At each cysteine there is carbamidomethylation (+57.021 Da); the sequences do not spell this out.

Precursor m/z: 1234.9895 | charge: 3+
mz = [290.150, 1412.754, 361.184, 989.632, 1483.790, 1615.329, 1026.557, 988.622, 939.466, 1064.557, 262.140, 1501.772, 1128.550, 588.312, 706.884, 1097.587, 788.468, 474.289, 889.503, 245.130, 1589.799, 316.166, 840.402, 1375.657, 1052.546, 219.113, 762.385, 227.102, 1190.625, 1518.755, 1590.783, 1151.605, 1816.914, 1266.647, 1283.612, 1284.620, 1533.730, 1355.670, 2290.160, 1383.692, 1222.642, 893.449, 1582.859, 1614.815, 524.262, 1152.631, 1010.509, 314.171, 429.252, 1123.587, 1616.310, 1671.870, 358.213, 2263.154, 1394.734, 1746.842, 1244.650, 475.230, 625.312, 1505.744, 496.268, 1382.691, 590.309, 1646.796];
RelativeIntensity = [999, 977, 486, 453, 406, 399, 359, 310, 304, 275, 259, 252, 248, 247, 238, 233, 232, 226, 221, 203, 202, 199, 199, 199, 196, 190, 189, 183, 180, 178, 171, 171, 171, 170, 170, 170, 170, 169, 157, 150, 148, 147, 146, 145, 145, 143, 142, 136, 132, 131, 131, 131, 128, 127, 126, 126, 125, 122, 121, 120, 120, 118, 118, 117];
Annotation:
- 262.140: y2
- 474.289: y4
- 889.503: y8
- 1026.557: y9
- 1097.587: y10
- 1244.650: y11
- 1412.754: y13
- 706.884: y13²⁺
- 1483.790: y14
- 1582.859: y15
- 290.150: b3
- 361.184: b4
- 588.312: b7
- 1501.772: b31²⁺
- 1615.329: b33²⁺
- 1671.870: b34²⁺
- 1394.734: y13-H2O
- 1589.799: b17-H2O
- 1590.783: b17-NH3
- 219.113: AF internal
- 316.166: PAF internal
- 524.262: PAFAH internal
- 625.312: PAFAHT internal
Proposed sequence: AAFALGGLGSGFASN[Deamidated]REELSALVAPAFAHTSQVLVDK - tentative, 40% or AAFALGGLGSGFASNR[Deamidated]EELSALVAPAFAHTSQVLVDK - speculative, 35%
Neutral mass: 3701.947 Da

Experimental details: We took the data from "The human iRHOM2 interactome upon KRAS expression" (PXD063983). Species: Homo sapiens. For digestion, trypsin was used. The instrument was Q Exactive, and the fragmentation method was HCD.